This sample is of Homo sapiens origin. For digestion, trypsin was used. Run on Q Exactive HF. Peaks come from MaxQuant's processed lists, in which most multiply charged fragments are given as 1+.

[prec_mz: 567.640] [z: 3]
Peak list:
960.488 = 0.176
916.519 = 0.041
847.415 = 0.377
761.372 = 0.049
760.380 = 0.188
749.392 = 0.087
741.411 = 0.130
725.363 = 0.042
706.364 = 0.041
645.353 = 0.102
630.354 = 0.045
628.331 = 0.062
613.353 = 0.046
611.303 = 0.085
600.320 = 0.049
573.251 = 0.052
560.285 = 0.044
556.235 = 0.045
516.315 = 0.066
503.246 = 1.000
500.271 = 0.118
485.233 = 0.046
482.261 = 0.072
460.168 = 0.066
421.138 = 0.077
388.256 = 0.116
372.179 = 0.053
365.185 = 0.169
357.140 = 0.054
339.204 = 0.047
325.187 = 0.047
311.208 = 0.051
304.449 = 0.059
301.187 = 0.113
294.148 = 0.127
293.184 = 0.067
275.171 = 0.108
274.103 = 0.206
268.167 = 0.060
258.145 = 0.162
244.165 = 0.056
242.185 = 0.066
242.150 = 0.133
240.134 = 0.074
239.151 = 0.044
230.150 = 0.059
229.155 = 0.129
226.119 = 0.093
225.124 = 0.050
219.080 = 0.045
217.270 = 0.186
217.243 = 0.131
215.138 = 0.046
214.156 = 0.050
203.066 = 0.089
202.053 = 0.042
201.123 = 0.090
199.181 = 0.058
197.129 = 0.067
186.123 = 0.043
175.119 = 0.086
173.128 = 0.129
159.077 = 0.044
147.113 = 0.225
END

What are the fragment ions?
147.113 → y1 +K
275.171 → y2 +Q
388.256 → y3 +L
516.315 → y4 +Q
645.353 → y5 +E
760.380 → y6 +D
847.415 → y7 +S
960.488 → y8 +L
242.185 → b2 +LK
500.271 → b4 +EE
613.353 → b5 +L
741.411 → b6 +Q
258.145 → y2-NH3
628.331 → y5-NH3
372.179 → y6-NH3++
482.261 → b4-H2O
460.168 → int. SDEQ

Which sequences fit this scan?
LKEELQLSDEQLQK
Chance of being right: 0.99
Alternative assignments: none